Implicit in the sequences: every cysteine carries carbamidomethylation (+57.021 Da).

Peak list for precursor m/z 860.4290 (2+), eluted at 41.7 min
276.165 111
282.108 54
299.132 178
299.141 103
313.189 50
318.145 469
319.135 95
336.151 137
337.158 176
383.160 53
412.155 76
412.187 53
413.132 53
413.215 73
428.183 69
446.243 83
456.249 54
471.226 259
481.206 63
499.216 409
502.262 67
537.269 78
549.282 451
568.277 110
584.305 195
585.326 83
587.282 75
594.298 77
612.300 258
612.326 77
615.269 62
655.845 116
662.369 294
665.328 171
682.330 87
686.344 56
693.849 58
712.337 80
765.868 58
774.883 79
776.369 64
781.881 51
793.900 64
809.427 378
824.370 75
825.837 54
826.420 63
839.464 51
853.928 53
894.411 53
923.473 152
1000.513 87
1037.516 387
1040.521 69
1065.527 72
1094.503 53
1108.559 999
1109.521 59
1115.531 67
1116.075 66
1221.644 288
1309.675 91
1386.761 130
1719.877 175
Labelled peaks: 276.165 y(2); 318.145 b(3)-H2O; 336.151 b(3); 413.215 int(IANN); 428.183 int(TYY); 481.206 b(4)-H2O; 499.216 b(4); 549.282 y(4); 584.305 a(5); 594.298 b(5)-H2O; 612.300 b(5); 662.369 y(5); 665.328 b(6)-H2O; 765.868 y(12)-NH3 2+; 809.427 y(6); 894.411 b(8)-NH3; 923.473 y(7); 1037.516 y(8); 1108.559 y(9); 1221.644 y(10)
Possible peptides:
- ATYYIANNFICLTR [0.99]
Modifications: only the fixed ones
Error: -0.9 ppm
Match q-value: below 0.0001
Protein's organism: Caulobacter vibrioides
Neutral mass: 1718.843 Da
Residues whose order the peaks leave open: A1-Y3, C11-L12, T13-R14

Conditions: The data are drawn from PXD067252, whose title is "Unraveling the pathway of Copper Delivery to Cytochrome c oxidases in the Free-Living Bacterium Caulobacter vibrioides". Sample source (organism): Caulobacter vibrioides NA1000. Sample details: strain: NA1000; material: whole cells. Digested with trypsin. Source instrument: timsTOF Pro.